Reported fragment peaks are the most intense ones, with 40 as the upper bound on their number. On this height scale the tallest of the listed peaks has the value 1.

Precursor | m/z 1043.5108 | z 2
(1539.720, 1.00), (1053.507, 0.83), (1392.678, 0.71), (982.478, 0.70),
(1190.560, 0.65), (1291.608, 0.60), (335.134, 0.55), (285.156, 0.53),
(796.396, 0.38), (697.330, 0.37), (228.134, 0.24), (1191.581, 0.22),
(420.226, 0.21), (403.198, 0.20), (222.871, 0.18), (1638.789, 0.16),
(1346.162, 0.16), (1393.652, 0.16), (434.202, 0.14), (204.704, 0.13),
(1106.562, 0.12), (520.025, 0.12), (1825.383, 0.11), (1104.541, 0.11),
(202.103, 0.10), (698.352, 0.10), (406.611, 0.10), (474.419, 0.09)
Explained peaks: 697.330 is y6, 796.396 is y7 +V, 982.478 is y8 +W, 1053.507 is y9 +A, 1190.560 is y10 +H, 1291.608 is y11 +T, 1392.678 is y12 +T, 1539.720 is y13 +F, 1638.789 is y14 +V, 228.134 is b2 +LN, 285.156 is b3 +G, 1104.541 is b10, 335.134 is internal NGY, 434.202 is internal NGYV
Call: LNGYVFTTHAWVQSYGSR
How sure: confident
Modified residues: none
Formula: C96H136N26O27
Calculated monoisotopic mass: 2085.0068 Da
Error: +0.1 ppm
Share of listed intensity explained: 78%
Bonds covered: 11 of 17
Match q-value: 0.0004
Protein: 5-methyltetrahydropteroyltriglutamate--homocysteine S-methyltransferase (SMACR_05345, A0A8S8ZWH3)
Position in protein: 508-525
Protein's organism: Sordaria macrospora

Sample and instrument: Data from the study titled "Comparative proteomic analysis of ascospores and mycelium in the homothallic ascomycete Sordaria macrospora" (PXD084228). This sample is of Sordaria macrospora origin. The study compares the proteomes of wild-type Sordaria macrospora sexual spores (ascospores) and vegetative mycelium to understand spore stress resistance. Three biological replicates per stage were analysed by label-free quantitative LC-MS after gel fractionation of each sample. Sample details: genotype: wild type; medium: SWG medium. The enzyme used for digestion was trypsin. The fragmentation method was HCD, and the measurements were made on Q Exactive HF.